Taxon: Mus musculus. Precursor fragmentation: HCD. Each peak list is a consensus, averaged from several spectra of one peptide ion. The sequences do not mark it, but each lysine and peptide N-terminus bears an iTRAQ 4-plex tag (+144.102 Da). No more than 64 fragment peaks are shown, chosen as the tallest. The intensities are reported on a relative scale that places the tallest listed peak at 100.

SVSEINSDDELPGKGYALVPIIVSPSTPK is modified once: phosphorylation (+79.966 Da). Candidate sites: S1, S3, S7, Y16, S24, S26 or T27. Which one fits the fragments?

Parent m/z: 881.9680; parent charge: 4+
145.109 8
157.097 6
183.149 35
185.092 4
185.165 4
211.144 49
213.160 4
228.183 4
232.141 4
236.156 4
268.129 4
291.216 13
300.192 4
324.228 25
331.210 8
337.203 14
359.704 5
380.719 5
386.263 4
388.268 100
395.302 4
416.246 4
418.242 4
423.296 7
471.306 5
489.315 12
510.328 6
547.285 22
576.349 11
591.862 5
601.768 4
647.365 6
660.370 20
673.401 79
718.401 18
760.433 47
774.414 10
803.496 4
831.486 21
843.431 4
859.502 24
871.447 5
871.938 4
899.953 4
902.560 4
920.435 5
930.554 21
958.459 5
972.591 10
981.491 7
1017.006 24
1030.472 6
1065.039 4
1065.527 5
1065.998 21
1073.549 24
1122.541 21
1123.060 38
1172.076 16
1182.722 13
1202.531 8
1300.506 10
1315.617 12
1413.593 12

S7, not S3, is consistent with b4 at 547.285, b5 at 660.370 and b6 at 774.414. Localization to S7 is in line with b4 at 547.285, b5 at 660.370 and b6 at 774.414; localization to S1 is not. Ion(s) b14 2+ at 920.435, b10 at 1300.506 and b11 at 1413.593: match for S7, no match for Y16. The modification is on S7: SVSEINS[Phospho]DDELPGKGYALVPIIVSPSTPK.

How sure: 0.99
Peak identities:
145.109  intact tag
157.097  internal SP-CO
183.149  internal LP-CO
185.092  internal SP
185.165  internal LV-CO
211.144  internal LP
213.160  internal LV
232.141  b1
236.156  y3-H2O 2+
291.216  y1
300.192  internal IVS
324.228  internal PII
331.210  b2
337.203  y5 2+
380.719  y6 2+
388.268  y2
418.242  b3
423.296  internal LVPI
471.306  y3-H2O
489.315  y3
510.328  internal PIIVS
547.285  b4
576.349  y4
591.862  y10 2+
647.365  internal PGKGY
660.370  b5
673.401  y5
718.401  internal PGKGYA
760.433  y6
774.414  b6
843.431  b7-H3PO4
859.502  y7
871.447  b14-H3PO4 2+
871.938  b14-H3PO4 2+ isotope
899.953  b15-H3PO4 2+
920.435  b14 2+
958.459  b8-H3PO4
972.591  y8
981.491  b16-H3PO4 2+
1017.006  b17-H3PO4 2+
1030.472  b16 2+
1065.998  b17 2+
1073.549  b18-H3PO4 2+
1122.541  b18 2+
1123.060  b18 2+ isotope
1172.076  b19 2+
1182.722  y10
1202.531  b10-H3PO4
1300.506  b10
1315.617  b11-H3PO4
1413.593  b11